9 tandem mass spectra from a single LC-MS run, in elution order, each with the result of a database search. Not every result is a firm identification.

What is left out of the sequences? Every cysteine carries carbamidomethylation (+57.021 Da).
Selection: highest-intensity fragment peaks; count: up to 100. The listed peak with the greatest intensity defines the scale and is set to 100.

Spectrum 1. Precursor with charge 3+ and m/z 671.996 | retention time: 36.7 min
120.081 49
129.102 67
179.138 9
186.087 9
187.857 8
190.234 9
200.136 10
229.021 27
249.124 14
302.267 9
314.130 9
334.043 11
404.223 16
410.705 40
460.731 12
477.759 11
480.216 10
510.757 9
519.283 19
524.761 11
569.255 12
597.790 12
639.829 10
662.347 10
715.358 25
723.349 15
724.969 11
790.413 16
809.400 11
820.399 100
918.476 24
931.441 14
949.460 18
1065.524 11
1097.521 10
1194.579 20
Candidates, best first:
* KEKFEAGQFEPSETTAKS: strong, 90%
Calculated monoisotopic mass: 2012.9691 Da; Intensity explained: 52%
Marked peaks: 723.349 = y7; 820.399 = y8; 410.705 = y8++; 949.460 = y9; 662.347 = b5; 790.413 = b7; 918.476 = b8; 1065.524 = b9; 1194.579 = b10; 597.790 = b10++; 931.441 = y9-H2O; 524.761 = b9-NH3++; 186.087 = internal GQ; 120.081 = immonium F

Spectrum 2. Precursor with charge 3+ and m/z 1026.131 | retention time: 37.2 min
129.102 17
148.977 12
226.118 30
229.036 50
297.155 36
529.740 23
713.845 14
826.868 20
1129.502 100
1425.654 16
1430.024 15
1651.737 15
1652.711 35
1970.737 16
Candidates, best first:
* KGEGDAATEQAAPQAPASSEEKAGSAETESAT: weak, 60%
* none of these: weak, 40%
Marked peaks: 1651.737 = y17; 529.740 = b11++; 1129.502 = b12; 1425.654 = b15; 297.155 = b3-H2O; 226.118 = internal PQ

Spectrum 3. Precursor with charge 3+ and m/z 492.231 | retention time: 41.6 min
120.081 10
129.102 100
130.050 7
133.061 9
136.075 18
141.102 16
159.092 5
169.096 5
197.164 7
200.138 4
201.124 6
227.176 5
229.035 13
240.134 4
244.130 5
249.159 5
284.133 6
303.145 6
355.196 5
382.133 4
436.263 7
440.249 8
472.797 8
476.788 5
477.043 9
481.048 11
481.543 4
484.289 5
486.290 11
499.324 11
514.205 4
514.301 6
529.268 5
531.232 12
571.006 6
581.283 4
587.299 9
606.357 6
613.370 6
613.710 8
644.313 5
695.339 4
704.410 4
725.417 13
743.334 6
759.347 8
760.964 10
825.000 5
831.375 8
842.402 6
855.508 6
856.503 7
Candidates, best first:
* KEVTEEDLNNHF: strong, 90%
Calculated monoisotopic mass: 1473.6736 Da; Intensity explained: 16%
Marked peaks: 303.145 = y2; 531.232 = y4; 644.313 = y5; 759.347 = y6; 587.299 = b5; 831.375 = b7; 514.205 = y4-NH3; 240.134 = b2-H2O; 440.249 = b4-H2O; 120.081 = immonium F

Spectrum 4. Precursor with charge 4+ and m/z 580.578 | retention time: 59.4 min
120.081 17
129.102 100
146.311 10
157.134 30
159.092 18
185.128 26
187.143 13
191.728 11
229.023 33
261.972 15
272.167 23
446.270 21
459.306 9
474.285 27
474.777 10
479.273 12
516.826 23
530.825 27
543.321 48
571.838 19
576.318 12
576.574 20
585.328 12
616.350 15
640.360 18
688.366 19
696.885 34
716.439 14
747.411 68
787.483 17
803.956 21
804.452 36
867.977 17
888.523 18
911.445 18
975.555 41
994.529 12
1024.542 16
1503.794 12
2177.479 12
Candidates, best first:
* KTLNQQLTNHIRESLPALRS: strong, 90%
Calculated monoisotopic mass: 2318.2819 Da; Intensity explained: 35%
Marked peaks: 446.270 = y4; 543.321 = y5; 272.167 = y5++; 696.885 = y12++; 747.411 = y13++; 803.956 = y14++; 867.977 = y15++; 585.328 = b5; 688.366 = y12-NH3++; 1024.542 = b9-NH3; 576.318 = prec-NH3++++; 804.452 = y14++ M+1

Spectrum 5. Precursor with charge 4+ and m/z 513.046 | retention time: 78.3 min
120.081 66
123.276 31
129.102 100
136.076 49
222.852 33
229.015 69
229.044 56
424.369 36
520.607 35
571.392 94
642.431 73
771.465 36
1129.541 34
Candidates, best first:
* KADVIKAAHLCAEAALRLV: weak, 60%
* none of these: weak, 40%
Marked peaks: 571.392 = y5; 642.431 = y6; 771.465 = y7

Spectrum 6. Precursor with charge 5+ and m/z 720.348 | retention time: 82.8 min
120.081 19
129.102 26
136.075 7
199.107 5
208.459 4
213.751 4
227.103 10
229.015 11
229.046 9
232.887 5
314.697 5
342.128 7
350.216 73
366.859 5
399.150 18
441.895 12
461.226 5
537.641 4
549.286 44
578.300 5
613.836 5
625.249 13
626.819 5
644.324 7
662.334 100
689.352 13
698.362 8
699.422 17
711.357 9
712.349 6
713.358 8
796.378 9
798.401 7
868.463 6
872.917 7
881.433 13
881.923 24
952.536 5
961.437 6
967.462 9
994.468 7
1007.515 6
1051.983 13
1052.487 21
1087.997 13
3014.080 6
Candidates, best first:
* KIEDYFPEFARYTTPEDATPEPGEDPRVTRA: weak, 60%
* none of these: weak, 40%
Marked peaks: 699.422 = y6; 350.216 = y6++; 549.286 = y10++; 662.334 = y12++; 441.895 = y12+++; 796.378 = b6; 881.433 = b14++; 994.468 = b16++; 1051.983 = b17++; 872.917 = b14-NH3++; 199.107 = internal TP; 227.103 = internal PE; 342.128 = internal PED; 399.150 = internal PGED; 625.249 = internal PEPGED; 120.081 = immonium F; 136.075 = immonium Y; 1052.487 = b17++ M+1

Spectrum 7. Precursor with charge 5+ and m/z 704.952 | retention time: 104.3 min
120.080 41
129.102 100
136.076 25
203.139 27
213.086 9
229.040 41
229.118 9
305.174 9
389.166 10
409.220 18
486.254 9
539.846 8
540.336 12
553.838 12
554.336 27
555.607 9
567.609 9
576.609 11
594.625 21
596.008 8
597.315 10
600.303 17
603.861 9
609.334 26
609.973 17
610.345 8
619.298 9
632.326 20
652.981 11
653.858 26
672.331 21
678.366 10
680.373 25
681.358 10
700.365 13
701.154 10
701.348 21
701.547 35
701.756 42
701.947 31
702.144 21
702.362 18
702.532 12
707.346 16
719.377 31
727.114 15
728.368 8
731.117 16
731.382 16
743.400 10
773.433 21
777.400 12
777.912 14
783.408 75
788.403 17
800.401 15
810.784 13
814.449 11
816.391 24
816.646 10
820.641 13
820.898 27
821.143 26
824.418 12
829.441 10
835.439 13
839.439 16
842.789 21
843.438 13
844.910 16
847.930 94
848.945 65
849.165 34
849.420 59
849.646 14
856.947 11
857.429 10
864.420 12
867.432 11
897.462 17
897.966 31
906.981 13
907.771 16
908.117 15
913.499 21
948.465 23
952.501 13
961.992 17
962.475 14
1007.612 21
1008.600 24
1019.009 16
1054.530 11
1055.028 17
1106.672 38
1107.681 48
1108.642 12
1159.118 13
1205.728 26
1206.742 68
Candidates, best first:
* KLEDDAKDNQQKANEVEQMIRDLEASIARY: very strong, 99%
Calculated monoisotopic mass: 3519.7264 Da; Intensity explained: 29%
Marked peaks: 409.220 = y3; 609.334 = y5; 305.174 = y5++; 680.373 = y6; 597.315 = y10++; 653.858 = y11++; 719.377 = y12++; 783.408 = y13++; 847.930 = y14++; 897.462 = y15++; 961.992 = y16++; 1019.009 = y17++; 1054.530 = y18++; 907.771 = y23+++; 486.254 = b4; 672.331 = b6; 800.401 = b7; 707.346 = b12++; 864.420 = b15++; 576.609 = b15+++; 701.348 = prec-H2O^5; 701.547 = prec-NH3^5; 136.076 = immonium Y; 897.966 = y15++ M+1; 1055.028 = y18++ M+1

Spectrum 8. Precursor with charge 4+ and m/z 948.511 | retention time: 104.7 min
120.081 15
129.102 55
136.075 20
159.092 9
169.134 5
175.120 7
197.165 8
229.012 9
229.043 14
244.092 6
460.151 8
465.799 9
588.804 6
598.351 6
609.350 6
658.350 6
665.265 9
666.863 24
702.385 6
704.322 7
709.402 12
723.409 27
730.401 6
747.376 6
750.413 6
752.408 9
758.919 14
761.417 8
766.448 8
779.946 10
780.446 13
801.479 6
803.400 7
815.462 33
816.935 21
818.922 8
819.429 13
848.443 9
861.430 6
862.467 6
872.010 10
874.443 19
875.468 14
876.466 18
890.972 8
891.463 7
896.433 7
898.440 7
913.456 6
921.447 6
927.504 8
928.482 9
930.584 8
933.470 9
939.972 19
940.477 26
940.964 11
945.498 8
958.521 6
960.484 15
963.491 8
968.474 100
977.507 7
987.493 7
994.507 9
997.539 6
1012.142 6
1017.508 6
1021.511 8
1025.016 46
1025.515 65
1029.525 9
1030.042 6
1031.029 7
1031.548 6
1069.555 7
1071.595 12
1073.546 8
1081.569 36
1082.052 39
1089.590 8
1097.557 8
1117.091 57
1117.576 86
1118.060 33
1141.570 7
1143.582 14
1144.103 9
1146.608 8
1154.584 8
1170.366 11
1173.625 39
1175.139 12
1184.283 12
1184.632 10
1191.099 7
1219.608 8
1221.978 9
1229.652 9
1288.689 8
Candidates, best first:
* KILQDYKSLQDIIAILGMDELSEEDKLTVSRAR: strong, 90%
Calculated monoisotopic mass: 3790.0186 Da; Intensity explained: 45%
Marked peaks: 175.120 = y1; 930.584 = y8; 465.799 = y8++; 752.408 = y13++; 816.935 = y14++; 874.443 = y15++; 939.972 = y16++; 968.474 = y17++; 1025.016 = y18++; 1081.569 = y19++; 1117.091 = y20++; 1173.625 = y21++; 598.351 = b5; 761.417 = b6; 609.350 = b10++; 666.863 = b11++; 723.409 = b12++; 779.946 = b13++; 815.462 = b14++; 872.010 = b15++; 169.134 = b3-H2O++; 958.521 = b8-H2O; 658.350 = b11-NH3++; 1071.595 = b19-NH3++; 136.075 = immonium Y; 780.446 = b13++ M+1; 940.477 = y16++ M+1; 1025.515 = y18++ M+1

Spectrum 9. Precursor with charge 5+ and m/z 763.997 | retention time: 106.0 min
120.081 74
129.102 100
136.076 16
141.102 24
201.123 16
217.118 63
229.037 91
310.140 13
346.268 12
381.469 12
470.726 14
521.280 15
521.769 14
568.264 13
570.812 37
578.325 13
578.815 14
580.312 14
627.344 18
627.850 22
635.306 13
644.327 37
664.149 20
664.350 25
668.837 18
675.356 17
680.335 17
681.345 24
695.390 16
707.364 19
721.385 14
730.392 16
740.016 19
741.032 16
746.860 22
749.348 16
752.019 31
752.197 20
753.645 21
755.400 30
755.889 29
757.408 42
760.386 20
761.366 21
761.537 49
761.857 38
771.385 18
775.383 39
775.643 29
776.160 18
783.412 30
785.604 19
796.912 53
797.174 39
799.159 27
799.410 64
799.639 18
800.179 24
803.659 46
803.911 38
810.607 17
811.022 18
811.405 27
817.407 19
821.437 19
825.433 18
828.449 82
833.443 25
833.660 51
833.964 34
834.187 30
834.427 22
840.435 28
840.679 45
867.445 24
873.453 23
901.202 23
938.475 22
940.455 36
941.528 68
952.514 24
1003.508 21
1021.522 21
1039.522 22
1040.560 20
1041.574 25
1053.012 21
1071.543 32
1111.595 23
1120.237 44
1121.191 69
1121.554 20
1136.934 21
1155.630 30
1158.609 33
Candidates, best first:
* KSLADELALVDVLEDKLKGEM(ox)M(ox)DLQHGSLFLQTP: weak, 60%
* none of these: weak, 40%
Marked peaks: 217.118 = y2; 644.327 = b6; 757.408 = b7; 828.449 = b8; 941.528 = b9; 1155.630 = b11; 578.325 = b11++; 627.850 = b12++; 1120.237 = b30+++; 811.405 = b8-NH3; 760.386 = prec-H2O^5; 120.081 = immonium F

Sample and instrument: The sample analysed here came from Homo sapiens. Experimental condition: material: frontal cortex; clinical group: Alzheimer's disease. Protease used: Lys-N. Mass spectrometer: Orbitrap Eclipse. Fragmentation method: HCD.